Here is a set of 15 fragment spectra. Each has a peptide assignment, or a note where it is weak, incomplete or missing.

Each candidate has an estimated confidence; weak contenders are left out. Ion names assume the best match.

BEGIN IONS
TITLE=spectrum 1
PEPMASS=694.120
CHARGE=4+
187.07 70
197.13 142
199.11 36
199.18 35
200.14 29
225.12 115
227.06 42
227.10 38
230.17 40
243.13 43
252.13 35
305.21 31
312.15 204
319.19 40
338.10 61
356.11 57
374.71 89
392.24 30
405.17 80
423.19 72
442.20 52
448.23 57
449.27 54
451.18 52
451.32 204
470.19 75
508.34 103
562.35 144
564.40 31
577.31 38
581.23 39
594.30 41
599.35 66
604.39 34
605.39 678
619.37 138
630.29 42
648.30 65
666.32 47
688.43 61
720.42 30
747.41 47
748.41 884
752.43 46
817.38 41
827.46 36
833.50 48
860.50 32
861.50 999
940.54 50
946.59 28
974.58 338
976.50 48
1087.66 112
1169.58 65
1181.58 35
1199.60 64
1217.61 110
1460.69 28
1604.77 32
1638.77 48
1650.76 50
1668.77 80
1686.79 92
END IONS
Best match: no reliable match
Observed mass: 2772.451 Da

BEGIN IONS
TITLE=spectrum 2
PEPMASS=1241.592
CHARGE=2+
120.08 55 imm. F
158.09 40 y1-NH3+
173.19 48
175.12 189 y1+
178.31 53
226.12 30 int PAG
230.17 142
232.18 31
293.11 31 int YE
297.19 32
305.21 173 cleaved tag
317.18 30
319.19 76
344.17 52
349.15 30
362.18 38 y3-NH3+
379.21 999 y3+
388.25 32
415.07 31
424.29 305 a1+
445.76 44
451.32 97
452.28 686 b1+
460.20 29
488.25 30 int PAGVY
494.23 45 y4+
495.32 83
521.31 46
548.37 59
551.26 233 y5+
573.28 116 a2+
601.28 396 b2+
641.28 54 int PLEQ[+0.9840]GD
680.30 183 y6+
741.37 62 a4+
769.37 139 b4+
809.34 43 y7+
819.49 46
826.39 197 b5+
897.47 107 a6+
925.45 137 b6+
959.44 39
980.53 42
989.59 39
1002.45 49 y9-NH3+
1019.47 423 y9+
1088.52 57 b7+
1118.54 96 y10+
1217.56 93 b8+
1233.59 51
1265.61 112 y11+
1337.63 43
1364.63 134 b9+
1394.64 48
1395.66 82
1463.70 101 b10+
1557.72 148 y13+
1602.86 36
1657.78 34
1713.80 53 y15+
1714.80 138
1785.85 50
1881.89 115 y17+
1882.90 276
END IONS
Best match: [+304.2071]-FC[+45.9877]PAGVYEFVPLEQ[+0.9840]GDGFR
Posterior probability: 90%
Observed mass: 2481.169 Da

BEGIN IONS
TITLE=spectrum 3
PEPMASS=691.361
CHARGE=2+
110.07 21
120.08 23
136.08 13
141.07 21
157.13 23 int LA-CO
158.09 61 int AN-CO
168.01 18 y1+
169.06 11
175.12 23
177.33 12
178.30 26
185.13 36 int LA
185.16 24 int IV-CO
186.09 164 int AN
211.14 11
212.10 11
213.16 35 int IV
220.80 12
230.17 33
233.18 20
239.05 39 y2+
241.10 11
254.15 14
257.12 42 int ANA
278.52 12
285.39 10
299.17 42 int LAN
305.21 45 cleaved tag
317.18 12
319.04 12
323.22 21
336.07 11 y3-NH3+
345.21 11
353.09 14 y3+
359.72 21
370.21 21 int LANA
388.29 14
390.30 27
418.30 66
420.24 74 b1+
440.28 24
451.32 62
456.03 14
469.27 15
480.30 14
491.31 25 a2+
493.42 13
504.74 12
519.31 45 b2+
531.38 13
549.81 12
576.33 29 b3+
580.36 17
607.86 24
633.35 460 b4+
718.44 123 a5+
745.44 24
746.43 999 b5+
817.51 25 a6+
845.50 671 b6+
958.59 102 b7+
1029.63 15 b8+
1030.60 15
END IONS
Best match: [+304.2071]-DVGGIVLANAC[+45.9877]
Posterior probability: 90%
Observed mass: 1380.707 Da

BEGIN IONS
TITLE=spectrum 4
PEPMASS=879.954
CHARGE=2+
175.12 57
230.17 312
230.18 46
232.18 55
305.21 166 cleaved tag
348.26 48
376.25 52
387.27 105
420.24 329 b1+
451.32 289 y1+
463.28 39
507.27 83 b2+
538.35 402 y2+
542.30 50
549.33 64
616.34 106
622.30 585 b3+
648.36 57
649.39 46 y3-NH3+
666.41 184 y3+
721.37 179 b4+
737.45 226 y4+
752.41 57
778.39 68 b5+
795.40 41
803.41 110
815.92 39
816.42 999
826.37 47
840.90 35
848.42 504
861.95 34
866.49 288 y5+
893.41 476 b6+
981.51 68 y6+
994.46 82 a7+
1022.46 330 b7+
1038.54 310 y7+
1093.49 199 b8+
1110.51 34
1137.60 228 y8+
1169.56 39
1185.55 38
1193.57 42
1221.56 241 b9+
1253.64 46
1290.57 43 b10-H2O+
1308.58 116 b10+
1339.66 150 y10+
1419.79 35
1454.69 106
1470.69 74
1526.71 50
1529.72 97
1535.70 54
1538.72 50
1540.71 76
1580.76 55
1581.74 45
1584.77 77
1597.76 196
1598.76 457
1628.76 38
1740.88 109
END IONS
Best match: [TMTpro]-DSDVGDEAQSK[TMTpro]
Posterior probability: 75%
Alternatives: anything else (confidence 25%)
Observed mass: 1757.893 Da

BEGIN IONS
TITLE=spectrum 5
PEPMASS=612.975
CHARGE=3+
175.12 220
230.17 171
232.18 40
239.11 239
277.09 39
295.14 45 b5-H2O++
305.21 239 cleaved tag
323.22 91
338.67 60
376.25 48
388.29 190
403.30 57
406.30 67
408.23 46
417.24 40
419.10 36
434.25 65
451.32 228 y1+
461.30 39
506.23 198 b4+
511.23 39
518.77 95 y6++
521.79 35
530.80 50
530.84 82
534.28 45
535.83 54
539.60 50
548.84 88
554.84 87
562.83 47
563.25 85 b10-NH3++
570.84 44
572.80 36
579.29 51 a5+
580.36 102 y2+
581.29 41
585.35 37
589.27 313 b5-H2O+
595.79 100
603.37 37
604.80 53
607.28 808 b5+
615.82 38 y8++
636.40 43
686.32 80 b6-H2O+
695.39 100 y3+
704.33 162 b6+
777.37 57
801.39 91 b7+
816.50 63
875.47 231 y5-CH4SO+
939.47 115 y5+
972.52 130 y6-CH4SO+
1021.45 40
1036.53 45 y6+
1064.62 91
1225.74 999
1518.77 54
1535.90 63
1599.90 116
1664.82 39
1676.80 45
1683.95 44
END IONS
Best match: RSFDTPPPPM[Oxidation]DEK[TMTpro]
Posterior probability: 85%
Alternatives: RSFDTPPPP[Oxidation]MDEK[TMTpro] (confidence 10%)
Positional isomers that this scan does not fully resolve.
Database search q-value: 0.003; Observed mass: 1835.903 Da

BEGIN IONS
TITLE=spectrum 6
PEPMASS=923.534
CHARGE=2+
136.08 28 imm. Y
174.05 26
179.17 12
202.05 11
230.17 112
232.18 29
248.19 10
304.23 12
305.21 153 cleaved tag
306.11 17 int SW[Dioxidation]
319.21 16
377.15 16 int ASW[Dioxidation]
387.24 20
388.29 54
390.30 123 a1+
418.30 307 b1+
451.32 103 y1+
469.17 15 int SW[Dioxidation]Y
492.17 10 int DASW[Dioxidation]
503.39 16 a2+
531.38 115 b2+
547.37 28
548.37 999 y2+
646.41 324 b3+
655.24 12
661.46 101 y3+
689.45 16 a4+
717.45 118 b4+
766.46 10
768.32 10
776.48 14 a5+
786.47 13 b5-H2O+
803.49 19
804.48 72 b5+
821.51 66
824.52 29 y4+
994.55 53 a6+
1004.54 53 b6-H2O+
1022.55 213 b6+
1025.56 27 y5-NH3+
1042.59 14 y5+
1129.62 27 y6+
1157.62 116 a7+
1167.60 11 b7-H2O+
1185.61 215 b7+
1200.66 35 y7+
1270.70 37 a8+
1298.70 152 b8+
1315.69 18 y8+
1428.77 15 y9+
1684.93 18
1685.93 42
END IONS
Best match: [TMTpro]-LLDASW[Dioxidation]YLPK[TMTpro]
Posterior probability: 90%
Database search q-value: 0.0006; Observed mass: 1845.053 Da

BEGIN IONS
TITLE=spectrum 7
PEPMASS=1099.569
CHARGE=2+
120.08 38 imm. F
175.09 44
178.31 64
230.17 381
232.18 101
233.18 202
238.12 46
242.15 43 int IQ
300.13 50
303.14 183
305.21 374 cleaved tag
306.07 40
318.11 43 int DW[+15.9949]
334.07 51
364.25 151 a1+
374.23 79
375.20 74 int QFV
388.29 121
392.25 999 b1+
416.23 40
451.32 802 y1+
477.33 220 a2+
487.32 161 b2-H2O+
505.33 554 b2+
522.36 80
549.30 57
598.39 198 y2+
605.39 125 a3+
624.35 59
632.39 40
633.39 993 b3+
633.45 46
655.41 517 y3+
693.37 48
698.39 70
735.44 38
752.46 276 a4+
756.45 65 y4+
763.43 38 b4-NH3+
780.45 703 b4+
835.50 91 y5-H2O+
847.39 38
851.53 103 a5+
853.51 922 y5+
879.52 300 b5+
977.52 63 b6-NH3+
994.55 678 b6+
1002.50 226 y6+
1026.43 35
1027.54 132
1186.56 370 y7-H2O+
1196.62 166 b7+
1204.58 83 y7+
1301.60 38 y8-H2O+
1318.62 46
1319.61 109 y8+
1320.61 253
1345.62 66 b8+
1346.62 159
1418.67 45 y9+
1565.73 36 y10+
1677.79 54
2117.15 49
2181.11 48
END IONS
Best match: [+304.2071]-SIQFVDW[+15.9949]C[+45.9877]PTGFK[+304.2071]
Posterior probability: 40%
Alternatives: anything else (confidence 60%)
Observed mass: 2197.123 Da

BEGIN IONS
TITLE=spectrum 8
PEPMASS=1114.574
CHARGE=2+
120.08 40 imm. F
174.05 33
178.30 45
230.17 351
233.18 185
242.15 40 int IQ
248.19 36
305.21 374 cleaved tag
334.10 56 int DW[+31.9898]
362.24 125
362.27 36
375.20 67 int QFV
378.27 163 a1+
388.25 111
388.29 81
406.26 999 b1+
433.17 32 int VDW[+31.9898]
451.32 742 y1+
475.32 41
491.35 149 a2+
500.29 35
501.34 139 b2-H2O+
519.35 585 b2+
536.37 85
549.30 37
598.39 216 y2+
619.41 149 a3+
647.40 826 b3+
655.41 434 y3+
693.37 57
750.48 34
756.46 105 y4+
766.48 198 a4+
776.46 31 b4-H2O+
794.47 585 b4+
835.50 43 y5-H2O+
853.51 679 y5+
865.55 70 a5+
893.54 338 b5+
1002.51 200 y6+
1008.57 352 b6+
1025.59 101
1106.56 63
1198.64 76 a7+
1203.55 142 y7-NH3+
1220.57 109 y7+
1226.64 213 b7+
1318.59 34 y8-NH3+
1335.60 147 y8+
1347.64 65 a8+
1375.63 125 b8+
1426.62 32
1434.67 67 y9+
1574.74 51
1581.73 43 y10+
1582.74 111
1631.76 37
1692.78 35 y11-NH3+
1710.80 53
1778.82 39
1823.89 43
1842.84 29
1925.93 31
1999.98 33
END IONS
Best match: [+304.2071]-TIQFVDW[+31.9898]C[+45.9877]PTGFK[+304.2071]
Posterior probability: 40%
Alternatives: anything else (confidence 60%)
Observed mass: 2227.133 Da

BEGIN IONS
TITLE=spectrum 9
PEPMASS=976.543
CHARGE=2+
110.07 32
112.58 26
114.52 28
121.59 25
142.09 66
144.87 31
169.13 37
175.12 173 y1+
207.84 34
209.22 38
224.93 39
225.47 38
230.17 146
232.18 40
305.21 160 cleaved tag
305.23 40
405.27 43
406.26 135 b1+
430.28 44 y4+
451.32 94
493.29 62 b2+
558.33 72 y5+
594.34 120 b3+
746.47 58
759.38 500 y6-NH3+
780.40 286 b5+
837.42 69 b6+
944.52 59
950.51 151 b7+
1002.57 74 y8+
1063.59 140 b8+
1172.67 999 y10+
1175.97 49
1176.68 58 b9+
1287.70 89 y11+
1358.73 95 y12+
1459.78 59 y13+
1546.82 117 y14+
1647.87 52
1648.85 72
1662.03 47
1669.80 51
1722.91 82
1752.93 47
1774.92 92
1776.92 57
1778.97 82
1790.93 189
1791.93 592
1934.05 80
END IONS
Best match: [TMTpro]-TSTADGLLLW[Dioxidation]QGVVR
Posterior probability: 90%
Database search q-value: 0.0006; Observed mass: 1951.071 Da

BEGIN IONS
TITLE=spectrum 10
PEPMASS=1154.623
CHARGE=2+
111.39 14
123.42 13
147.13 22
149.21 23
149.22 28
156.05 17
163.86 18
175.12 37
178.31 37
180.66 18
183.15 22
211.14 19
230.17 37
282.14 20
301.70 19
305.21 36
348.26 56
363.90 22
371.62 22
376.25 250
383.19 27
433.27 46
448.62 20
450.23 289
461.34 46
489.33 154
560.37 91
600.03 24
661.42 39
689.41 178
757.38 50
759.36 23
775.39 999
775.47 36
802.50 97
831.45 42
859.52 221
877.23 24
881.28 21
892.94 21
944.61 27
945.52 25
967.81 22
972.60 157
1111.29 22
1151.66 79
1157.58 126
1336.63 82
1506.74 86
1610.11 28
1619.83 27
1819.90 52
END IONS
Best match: not identified
Observed mass: 2307.231 Da

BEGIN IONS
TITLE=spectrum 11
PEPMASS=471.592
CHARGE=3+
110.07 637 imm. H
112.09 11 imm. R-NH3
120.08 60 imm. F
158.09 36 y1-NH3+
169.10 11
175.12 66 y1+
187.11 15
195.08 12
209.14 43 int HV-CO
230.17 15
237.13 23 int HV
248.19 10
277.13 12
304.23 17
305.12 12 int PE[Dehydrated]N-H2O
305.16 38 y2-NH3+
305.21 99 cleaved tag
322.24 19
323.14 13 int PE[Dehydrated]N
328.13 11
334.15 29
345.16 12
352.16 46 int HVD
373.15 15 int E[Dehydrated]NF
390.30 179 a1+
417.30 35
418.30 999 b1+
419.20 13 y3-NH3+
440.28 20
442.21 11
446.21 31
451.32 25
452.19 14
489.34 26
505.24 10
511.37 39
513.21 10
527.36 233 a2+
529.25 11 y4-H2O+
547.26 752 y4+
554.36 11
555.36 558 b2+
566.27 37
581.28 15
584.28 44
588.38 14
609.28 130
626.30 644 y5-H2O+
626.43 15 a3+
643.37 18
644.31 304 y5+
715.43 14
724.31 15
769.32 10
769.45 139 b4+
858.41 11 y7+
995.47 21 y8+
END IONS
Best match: [TMTpro]-LHVDPE[Dehydrated]NFR
Posterior probability: 90%
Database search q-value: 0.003; Observed mass: 1411.754 Da

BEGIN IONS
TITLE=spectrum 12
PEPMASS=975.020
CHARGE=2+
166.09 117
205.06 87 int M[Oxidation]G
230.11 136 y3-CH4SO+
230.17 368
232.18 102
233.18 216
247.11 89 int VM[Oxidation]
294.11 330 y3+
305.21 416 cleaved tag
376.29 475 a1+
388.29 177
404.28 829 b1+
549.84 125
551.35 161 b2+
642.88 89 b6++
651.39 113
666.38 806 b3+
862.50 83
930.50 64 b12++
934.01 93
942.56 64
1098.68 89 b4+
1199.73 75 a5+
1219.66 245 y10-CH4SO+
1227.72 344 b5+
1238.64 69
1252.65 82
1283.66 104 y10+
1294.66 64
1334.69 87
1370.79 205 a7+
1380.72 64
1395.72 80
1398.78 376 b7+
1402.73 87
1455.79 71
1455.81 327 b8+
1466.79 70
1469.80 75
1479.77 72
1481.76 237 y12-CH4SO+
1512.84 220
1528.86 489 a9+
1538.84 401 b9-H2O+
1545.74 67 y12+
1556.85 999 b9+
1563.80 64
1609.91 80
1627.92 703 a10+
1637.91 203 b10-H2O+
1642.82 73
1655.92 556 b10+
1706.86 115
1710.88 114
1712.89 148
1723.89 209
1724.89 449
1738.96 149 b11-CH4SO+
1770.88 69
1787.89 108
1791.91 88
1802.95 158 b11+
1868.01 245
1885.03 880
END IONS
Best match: [TMTpro]-VFDK[TMTpro]EGNGTVM[Oxidation]GA
Posterior probability: 99%
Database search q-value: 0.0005; Observed mass: 1948.025 Da

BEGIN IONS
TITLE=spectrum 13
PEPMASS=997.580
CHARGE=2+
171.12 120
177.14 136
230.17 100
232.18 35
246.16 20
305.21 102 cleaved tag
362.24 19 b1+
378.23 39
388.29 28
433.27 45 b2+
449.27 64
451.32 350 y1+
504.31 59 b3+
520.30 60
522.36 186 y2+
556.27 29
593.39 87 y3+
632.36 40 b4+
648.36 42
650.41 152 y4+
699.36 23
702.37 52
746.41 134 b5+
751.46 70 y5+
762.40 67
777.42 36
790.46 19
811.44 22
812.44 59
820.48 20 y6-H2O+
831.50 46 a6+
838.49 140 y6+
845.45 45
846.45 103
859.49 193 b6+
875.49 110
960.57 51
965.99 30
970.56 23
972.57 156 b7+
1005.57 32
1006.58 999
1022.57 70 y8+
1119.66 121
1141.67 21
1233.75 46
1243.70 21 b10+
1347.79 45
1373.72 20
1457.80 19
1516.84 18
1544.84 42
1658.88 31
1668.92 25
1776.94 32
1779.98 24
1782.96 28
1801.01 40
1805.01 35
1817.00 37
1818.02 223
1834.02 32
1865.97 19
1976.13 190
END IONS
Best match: [TMTpro]-GAAQNIIP[Oxidation]ASTGAAK[TMTpro]
Posterior probability: 40%
Alternatives: anything else (confidence 60%)
Observed mass: 1993.145 Da

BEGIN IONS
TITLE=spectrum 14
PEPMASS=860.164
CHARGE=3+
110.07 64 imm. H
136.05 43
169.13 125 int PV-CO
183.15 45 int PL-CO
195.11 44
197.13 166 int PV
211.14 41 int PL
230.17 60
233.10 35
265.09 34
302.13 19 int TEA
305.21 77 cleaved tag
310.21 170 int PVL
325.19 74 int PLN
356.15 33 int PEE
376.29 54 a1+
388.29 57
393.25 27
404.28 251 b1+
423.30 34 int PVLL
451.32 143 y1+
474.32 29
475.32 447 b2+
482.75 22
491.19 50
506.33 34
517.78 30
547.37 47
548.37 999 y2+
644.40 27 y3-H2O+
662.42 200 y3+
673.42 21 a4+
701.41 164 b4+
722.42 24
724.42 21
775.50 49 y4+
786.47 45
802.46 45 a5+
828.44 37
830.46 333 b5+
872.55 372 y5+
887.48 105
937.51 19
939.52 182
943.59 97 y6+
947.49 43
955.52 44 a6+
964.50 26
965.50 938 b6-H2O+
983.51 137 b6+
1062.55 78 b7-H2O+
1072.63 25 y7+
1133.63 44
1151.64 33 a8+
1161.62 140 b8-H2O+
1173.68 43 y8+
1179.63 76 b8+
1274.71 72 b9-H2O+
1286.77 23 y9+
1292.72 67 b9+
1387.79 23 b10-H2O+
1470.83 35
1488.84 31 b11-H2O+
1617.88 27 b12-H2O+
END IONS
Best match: [TMTpro]-VAPEEH[Oxidation]PVLLTEAPLNPK[TMTpro]
Posterior probability: 75%
Alternatives: anything else (confidence 25%)
Observed mass: 2577.470 Da

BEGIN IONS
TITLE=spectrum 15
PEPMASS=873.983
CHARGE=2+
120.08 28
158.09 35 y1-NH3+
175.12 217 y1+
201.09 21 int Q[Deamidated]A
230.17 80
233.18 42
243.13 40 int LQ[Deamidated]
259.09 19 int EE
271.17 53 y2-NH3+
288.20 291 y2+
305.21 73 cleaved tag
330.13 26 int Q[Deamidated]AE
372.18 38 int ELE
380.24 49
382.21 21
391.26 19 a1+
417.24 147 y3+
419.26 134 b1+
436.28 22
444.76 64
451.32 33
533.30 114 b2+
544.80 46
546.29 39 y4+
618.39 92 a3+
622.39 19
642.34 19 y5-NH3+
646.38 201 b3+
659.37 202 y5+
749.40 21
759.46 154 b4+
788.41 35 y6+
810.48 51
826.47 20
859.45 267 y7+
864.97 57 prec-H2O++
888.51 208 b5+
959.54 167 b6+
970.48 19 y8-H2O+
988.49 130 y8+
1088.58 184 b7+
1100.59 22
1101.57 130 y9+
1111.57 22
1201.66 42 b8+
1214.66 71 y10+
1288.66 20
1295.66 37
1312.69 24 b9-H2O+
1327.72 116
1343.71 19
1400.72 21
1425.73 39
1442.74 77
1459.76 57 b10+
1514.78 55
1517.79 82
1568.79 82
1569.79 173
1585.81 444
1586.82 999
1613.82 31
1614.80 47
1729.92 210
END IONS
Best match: [TMTpro]-NNLLQ[Deamidated]AELEELR
Posterior probability: 99%
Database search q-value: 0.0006; Observed mass: 1745.951 Da

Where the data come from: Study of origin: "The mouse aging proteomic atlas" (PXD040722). The sample is from Mus musculus. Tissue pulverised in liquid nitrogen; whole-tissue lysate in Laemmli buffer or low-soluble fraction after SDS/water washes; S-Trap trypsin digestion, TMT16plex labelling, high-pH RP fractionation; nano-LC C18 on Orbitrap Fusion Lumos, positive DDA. Digestion protease: trypsin. Instrument: Orbitrap Fusion Lumos.